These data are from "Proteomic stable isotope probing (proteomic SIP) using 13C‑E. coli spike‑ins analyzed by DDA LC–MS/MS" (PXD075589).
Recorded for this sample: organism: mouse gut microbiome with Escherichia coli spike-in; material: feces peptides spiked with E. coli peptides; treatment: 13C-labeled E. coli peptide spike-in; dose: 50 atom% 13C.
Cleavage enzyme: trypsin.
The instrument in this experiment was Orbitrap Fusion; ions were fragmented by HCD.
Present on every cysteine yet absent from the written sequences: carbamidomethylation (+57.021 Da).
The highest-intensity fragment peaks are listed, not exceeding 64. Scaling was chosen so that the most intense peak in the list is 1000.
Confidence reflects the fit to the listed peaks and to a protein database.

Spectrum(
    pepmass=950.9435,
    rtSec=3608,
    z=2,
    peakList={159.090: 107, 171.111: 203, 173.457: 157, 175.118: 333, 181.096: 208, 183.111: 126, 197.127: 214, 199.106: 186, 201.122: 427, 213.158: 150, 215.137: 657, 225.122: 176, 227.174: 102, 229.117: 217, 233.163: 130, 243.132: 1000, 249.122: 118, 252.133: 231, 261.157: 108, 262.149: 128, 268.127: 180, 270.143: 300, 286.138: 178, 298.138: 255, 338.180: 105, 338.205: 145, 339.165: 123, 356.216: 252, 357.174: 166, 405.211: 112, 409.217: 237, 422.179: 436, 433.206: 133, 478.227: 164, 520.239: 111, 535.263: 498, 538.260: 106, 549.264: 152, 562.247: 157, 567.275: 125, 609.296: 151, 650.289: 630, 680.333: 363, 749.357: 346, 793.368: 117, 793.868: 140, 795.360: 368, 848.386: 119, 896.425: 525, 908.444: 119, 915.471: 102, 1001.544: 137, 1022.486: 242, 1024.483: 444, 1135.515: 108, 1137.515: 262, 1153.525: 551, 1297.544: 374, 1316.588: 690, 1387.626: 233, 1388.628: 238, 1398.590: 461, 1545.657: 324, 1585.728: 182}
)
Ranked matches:
1) EVSPTAYEQFVDICSR | 99%
PTMs: only the fixed ones; Molecular formula: C82H125N21O29S; Theoretical neutral mass: 1899.8673 Da; Explained intensity: 49%; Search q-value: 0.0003; Measured neutral mass: 1899.872 Da
Identified fragments: {"y1": 175.118, "a2": 201.122, "b2": 229.117, "int. PTA-H2O": 252.133, "y2": 262.149, "int. SPT-H2O": 268.127, "int. PTA": 270.143, "int. SPT": 286.138, "b3-H2O": 298.138, "int. SPTA": 357.174, "y3": 422.179, "int. PTAY": 433.206, "y4": 535.263, "int. PTAYE": 562.247, "b6-H2O": 567.275, "y5": 650.289, "y6": 749.357, "y13^2": 793.368, "y13^2 iso1": 793.868, "y7": 896.425, "y8": 1024.483, "y9": 1153.525, "y10": 1316.588, "y11": 1387.626, "y11 iso1": 1388.628, "y13": 1585.728}